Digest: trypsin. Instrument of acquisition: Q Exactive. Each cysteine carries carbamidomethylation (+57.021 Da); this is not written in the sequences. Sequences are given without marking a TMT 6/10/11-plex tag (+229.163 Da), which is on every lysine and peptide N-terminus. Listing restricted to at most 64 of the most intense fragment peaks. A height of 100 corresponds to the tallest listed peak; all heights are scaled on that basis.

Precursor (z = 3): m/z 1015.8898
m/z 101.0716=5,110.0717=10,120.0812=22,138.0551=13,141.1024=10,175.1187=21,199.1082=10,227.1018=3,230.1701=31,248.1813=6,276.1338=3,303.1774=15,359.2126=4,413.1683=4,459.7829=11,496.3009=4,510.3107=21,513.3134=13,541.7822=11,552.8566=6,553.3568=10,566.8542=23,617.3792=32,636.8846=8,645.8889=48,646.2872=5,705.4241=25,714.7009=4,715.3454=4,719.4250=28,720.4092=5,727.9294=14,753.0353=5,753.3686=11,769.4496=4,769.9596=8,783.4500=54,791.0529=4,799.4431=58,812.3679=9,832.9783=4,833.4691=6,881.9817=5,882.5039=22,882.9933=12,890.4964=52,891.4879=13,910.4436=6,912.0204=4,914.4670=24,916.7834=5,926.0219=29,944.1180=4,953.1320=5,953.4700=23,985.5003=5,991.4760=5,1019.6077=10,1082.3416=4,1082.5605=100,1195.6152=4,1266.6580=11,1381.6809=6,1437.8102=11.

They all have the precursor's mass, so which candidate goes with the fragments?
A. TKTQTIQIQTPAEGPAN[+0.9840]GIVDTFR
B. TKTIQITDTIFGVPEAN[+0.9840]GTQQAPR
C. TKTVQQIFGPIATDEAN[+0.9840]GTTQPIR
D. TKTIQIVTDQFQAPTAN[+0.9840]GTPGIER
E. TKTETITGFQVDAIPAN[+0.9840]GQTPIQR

E
In terms of matched b and y ions, the counts are 1 for A, 1 for B, 2 for C, 1 for D and 22 for E.

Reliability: 99%
Assignments: 1082.5605 is y10, 799.4431 is y7, 783.4500 is b10²⁺, 890.4964 is b12²⁺, 645.8889 is b8²⁺, 617.3792 is b7²⁺, 230.1701 is whole tag, 926.0219 is b13²⁺, 719.4250 is b9²⁺, 914.4670 is y8, 566.8542 is b6²⁺, 120.0812 is F immonium, 510.3107 is b5²⁺, 175.1187 is y1, 303.1774 is y2, 513.3134 is y4, 1266.6580 is y12, 541.7822 is y10²⁺, 1437.8102 is b9, 459.7829 is b4²⁺, 199.1082 is int TP, 1019.6077 is b5, 636.8846 is b8-H2O²⁺, 1381.6809 is y13, 101.0716 is Q immonium, 985.5003 is y9, 881.9817 is b12-NH3²⁺, 832.9783 is b11²⁺, 276.1338 is int FQ